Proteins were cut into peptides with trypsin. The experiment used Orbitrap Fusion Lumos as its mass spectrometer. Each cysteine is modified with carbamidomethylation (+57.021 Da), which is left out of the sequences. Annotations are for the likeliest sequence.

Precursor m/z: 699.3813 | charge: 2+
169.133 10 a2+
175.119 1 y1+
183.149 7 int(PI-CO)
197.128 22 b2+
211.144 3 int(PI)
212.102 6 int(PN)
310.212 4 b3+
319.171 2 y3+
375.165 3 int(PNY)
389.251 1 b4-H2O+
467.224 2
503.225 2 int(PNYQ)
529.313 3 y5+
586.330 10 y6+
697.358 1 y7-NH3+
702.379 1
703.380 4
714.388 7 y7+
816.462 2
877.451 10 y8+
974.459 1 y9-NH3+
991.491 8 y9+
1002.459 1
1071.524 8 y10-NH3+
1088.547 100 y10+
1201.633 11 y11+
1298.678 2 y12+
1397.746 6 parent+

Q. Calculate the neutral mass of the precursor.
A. It is 1396.748 Da, since (m/z − 1.00728) × 2 gives that value.

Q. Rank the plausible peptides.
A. {"VPIPNYQGPLGSR": "99%"}

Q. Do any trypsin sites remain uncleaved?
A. Missed cleavages: none.

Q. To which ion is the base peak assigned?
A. m/z 1088.547 is due to y10+, that is, the last 10 residues (PNYQGPLGSR), charge 1+.